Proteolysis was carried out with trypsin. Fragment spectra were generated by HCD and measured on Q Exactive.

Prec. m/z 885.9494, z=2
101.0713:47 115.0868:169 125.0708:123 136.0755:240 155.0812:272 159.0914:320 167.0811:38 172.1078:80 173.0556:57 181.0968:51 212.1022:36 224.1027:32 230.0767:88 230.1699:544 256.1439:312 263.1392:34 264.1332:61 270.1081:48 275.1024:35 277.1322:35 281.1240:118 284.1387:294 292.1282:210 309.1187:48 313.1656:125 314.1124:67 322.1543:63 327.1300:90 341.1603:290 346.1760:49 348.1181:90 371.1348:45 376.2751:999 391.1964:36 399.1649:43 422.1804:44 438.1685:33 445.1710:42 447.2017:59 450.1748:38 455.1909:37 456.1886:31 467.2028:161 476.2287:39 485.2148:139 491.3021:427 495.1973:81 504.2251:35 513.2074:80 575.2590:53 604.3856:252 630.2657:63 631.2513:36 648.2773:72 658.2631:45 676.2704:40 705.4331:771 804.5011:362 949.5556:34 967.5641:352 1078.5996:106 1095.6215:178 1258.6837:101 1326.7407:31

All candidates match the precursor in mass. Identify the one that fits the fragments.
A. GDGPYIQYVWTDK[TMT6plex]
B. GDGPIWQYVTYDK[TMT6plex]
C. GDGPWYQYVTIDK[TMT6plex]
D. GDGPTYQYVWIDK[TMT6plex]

C: GDGPWYQYVTIDK[TMT6plex]. Ion matches (b and y): 5 for A, 5 for B, 13 for C and 6 for D.

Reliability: confident
Annotated peaks: Q immonium 101.0713, Y immonium 136.0755, int GP 155.0812, W immonium 159.0914, b2 173.0556, b3 230.0767, tag ion 230.1699, int PW-CO 256.1439, int YV 263.1392, int YQ-CO 264.1332, int DGP 270.1081, int PW 284.1387, int YQ 292.1282, b4-H2O 309.1187, b4 327.1300, int GPW 341.1603, y1 376.2751, int QYV 391.1964, int PWY 447.2017, int YQY 455.1909, int DGPW 456.1886, a5 485.2148, y2 491.3021, b5-H2O 495.1973, int GPWY 504.2251, b5 513.2074, int PWYQ 575.2590, y3 604.3856, a6 648.2773, b6-H2O 658.2631, b6 676.2704, y4 705.4331, y5 804.5011, y6-H2O 949.5556, y6 967.5641, y7-NH3 1078.5996, y7 1095.6215, y8 1258.6837